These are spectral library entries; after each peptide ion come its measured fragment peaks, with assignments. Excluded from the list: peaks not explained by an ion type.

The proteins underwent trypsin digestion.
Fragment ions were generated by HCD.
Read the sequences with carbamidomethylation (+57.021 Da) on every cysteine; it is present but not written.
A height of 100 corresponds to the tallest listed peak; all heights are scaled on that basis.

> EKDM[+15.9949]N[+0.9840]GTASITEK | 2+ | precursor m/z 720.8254
129.1024 : 100 <y1-H2O>;
130.0866 : 15 <y1-NH3>;
147.1128 : 36 <y1>;
240.1340 : 60 <b2-H2O>;
258.1437 : 21 <b2>;
276.1554 : 15 <y2>;
355.1608 : 17 <b3-H2O>;
373.1701 : 10 <b3>;
377.2036 : 33 <y3>;
490.2868 : 7 <y4>;
502.1979 : 7 <b4-H2O>;
577.3231 : 15 <y5>;
617.2268 : 9 <b5-H2O>;
635.2307 : 12 <b5>;
656.2975 : 16 <y12^2>;
688.8341 : 37 <precursor-CH4SO^2>;
711.8255 : 85 <precursor-H2O^2>;
749.4060 : 9 <y7>;
806.4245 : 48 <y8>;
921.4446 : 57 <y9>;
1004.4912 : 12 <y10-CH4SO>;
1068.4844 : 16 <y10>;
1119.5129 : 17 <y11-CH4SO>;
1165.5068 : 8 <b11>;
1183.5199 : 28 <y11>
ID confidence: secure